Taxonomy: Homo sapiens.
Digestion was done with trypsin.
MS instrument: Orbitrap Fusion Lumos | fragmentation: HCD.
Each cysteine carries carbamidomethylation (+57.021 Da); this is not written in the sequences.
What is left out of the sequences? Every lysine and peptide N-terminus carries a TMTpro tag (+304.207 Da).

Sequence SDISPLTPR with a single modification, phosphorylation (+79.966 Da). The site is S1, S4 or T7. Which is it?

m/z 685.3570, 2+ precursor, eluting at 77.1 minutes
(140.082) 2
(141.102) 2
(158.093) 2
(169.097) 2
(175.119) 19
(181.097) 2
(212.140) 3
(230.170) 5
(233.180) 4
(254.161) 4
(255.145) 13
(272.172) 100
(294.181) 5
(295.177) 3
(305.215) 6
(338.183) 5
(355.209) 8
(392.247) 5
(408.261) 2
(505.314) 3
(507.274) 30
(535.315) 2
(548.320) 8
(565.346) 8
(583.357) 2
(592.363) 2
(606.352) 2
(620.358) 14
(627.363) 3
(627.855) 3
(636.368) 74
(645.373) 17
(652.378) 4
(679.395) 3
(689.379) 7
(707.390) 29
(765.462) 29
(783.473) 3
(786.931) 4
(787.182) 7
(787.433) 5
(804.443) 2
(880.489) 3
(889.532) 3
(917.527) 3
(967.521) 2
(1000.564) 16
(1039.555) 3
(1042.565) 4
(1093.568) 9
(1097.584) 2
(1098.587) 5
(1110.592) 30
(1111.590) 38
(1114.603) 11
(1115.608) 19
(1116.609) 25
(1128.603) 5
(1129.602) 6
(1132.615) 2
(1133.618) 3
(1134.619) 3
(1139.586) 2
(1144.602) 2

b(4) at 707.390, b(5) at 804.443 and b(6) at 917.527: consistent with T7, not with S4. b(2) at 507.274, b(3) at 620.358 and b(4) at 707.390 can be explained by T7 but not by S1. So it is T7: SDISPLT[Phospho]PR.

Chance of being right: 99%
Marked peaks: y(2) (272.17) | parent-H3PO4^2 (636.37) | b(2) (507.27) | y(7)-H3PO4 (765.46) | b(4) (707.39) | y(1) (175.12) | b(7)-H3PO4 (1000.56) | b(3) (620.36) | y(2)-NH3 (255.15) | y(3)-H3PO4 (355.21) | y(5)-H3PO4 (565.35) | b(4)-H2O (689.38) | tag ion (305.22) | b(1) (392.25) | y(6)-H3PO4 (652.38) | y(2)-H2O (254.16) | b(6) (917.53) | a(4) (679.40) | y(8)-H3PO4 (880.49) | a(6) (889.53) | y(1)-NH3 (158.09) | a(3) (592.36) | b(5) (804.44)